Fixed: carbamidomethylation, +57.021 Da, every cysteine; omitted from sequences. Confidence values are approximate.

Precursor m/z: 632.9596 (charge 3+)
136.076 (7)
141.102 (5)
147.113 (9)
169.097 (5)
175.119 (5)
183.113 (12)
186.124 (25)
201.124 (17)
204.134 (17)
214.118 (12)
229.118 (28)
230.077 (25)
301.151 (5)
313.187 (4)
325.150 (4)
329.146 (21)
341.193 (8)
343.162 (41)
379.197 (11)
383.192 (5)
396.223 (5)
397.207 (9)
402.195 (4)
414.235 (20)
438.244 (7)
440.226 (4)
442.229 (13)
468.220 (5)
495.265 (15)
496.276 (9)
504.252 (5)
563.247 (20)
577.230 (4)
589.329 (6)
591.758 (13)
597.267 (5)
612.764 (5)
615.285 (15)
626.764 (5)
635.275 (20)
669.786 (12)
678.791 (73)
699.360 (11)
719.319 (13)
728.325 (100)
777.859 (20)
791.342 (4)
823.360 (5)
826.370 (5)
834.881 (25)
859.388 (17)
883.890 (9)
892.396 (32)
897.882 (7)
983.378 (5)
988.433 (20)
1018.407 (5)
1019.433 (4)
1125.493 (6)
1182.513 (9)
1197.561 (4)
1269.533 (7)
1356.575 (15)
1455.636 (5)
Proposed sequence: LDNVVSSGHECGFGPHGK
Chance of being right: 99%
Modifications: only the fixed ones
Calculated monoisotopic mass: 1895.8584 Da
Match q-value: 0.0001
Observed mass: 1895.857 Da
Peak labels: y14^2+ = 728.325 | y13^2+ = 678.791 | b3 = 343.162 | y17^2+ = 892.396 | b2 = 229.118 | y16^2+ = 834.881 | y2-18 = 186.124 | int DN = 230.077 | int DNV = 329.146 | y9 = 988.433 | y12^2+ = 635.275 | a4 = 414.235 | y15^2+ = 777.859 | y10^2+ = 563.247 | a2 = 201.124 | y2 = 204.134 | y8 = 859.388 | y5 = 495.265 | y13 = 1356.575 | y11^2+ = 591.758 | y14-18^2+ = 719.319 | b4 = 442.229 | int NV = 214.118 | y13-18^2+ = 669.786 | y7 = 699.360 | y11 = 1182.513 | y1 = 147.113 | y3 = 341.193 | y12 = 1269.533 | y4 = 438.244 | y10 = 1125.493 | y12-17^2+ = 626.764 | y16-17^2+ = 826.370 | y14 = 1455.636 | int NVV = 313.187 | b3-18 = 325.150

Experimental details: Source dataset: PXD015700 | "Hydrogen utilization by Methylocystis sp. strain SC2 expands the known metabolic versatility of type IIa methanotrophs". Biological source: Methylocystis hydrogenophila. Sample conditions: strain: SC2; material: cells. Digested with trypsin. Mass spectrometer: Q Exactive.